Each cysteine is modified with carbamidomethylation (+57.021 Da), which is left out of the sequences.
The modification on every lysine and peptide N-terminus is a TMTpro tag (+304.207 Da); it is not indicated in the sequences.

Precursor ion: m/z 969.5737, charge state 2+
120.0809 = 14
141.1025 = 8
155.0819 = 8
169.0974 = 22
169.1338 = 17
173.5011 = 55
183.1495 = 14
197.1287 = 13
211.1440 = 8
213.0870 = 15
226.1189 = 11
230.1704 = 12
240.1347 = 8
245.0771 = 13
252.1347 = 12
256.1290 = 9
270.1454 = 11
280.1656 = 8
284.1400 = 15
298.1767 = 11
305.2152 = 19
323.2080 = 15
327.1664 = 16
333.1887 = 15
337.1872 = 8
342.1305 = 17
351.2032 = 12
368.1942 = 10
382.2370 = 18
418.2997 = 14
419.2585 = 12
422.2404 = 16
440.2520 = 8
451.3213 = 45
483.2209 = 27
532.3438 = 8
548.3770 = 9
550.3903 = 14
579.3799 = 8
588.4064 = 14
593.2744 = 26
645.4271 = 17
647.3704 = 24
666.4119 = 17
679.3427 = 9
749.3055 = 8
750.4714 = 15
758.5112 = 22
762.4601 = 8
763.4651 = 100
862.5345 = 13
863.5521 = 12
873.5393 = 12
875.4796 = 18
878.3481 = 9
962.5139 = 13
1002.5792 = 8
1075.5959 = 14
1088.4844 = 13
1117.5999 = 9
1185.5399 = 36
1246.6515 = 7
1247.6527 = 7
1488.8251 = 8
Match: NLDLDSIIAEVK [very strong, 99%]
Modified residues: only the fixed ones; Formula: C74[13C]14H150N16[15N]4O27; Calculated mass: 1937.1330 Da; Error: -0.1 ppm; Explained intensity: 19%; Bond coverage: 9 of 11; Observed mass: 1937.133 Da
Annotation: 451.3213 = y(1), 550.3903 = y(2), 750.4714 = y(4), 863.5521 = y(5), 419.2585 = b(1), 532.3438 = b(2), 647.3704 = b(3), 875.4796 = b(5), 962.5139 = b(6), 1075.5959 = b(7), 305.2152 = whole tag

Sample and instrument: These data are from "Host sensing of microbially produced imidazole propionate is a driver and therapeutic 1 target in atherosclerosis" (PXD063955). Taxonomy: Mus musculus. Digestion of the proteins employed trypsin. Mass spectrometer: Orbitrap Fusion. Fragmentation method: HCD.